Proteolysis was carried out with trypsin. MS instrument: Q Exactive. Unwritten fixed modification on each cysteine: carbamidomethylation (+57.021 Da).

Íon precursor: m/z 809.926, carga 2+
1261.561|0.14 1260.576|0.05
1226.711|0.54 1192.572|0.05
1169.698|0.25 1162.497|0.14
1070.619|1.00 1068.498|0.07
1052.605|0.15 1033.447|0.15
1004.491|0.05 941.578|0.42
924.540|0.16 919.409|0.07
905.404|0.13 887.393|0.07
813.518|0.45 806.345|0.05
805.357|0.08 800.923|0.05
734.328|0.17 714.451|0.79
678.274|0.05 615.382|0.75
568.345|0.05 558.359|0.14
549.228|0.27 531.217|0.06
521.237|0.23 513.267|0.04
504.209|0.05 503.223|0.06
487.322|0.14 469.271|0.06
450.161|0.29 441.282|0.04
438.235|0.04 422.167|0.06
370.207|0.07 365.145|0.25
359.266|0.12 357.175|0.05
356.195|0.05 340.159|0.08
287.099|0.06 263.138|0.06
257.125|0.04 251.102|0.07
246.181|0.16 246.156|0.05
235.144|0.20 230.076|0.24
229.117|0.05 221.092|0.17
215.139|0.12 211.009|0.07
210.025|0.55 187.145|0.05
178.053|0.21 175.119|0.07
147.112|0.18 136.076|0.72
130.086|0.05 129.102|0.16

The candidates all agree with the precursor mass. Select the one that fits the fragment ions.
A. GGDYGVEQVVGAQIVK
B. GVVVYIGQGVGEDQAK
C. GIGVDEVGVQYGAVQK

Option: A; peptide: GGDYGVEQVVGAQIVK. b and y ions matched: 18 for A, 1 for B and 1 for C.

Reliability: 99%
Assignments: 1070.619 -> y10 | 714.451 -> y7 | 615.382 -> y6 | 136.076 -> immonium Y | 1226.711 -> y12 | 813.518 -> y8 | 941.578 -> y9 | 450.161 -> b5 | 549.228 -> b6 | 1169.698 -> y11 | 230.076 -> b3 | 521.237 -> a6 | 147.112 -> y1 | 221.092 -> int(YG) | 246.181 -> y2 | 924.540 -> y9-NH3 | 129.102 -> y1-H2O | 1052.605 -> y10-H2O | 558.359 -> y5 | 487.322 -> y4 | 905.404 -> b9 | 359.266 -> y3 | 887.393 -> b9-H2O | 370.207 -> int(GAQI) | 422.167 -> a5 | 531.217 -> b6-H2O | 130.086 -> y1-NH3 | 800.923 -> p-H2O++ | 678.274 -> b7 | 1260.576 -> b13 | 357.175 -> int(VEQ) | 356.195 -> int(VGAQ) | 229.117 -> int(VE) | 257.125 -> int(GAQ)
Probable co-eluting peptide: YVESQVYQAVVENNACEQAAR/3 at m/z 810.05, with 175.119 -> y1 | 246.156 -> y2 | 263.138 -> b2 | 734.328 -> y6 | 805.357 -> y7 | 919.409 -> y8 | 1033.447 -> y9 | 1068.498 -> b9 | 1162.497 -> y10 | 1261.561 -> y11